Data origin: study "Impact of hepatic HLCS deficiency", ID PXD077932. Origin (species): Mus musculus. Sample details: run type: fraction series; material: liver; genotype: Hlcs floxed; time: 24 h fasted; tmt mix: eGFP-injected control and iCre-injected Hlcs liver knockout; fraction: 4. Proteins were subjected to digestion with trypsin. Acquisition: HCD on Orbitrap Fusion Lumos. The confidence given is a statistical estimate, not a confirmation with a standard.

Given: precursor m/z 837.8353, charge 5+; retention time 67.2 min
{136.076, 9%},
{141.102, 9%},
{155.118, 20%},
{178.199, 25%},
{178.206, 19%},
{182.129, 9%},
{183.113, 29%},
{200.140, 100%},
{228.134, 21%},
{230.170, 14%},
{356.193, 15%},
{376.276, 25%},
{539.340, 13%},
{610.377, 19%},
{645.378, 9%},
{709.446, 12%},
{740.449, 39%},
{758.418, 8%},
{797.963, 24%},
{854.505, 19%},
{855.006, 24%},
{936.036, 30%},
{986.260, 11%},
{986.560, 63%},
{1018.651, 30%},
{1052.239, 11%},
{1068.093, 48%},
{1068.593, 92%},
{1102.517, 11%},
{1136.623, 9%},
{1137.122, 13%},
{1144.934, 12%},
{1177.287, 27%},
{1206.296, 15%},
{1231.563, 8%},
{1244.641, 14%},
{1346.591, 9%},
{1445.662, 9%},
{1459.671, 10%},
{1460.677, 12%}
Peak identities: 376.276 [y1]; 539.340 [y2]; 610.377 [y3]; 709.446 [y4]; 1018.651 [y7]; 740.449 [y11(2+)]; 797.963 [y12(2+)]; 854.505 [y13(2+)]; 936.036 [y14(2+)]; 986.560 [y15(2+)]; 1068.093 [y16(2+)]; 1136.623 [y17(2+)]; 228.134 [b2]; 356.193 [b3]; 200.140 [a2]; 136.076 [imm. Y]; 230.170 [intact tag]; 855.006 [y13(2+) M+1]; 1068.593 [y16(2+) M+1]; 1137.122 [y17(2+) M+1]
Top hit: NIQVDSPYDISRAPDELHYTYLDTFGRPVIVAYK(tmt)
Probability correct: 90%
Theoretical neutral mass: 4184.1421 Da
Bond coverage: 14 of 33
Species: Mus musculus
Stretches of unproven order: N1-I2, V4-L17, T24-R27, P28-I30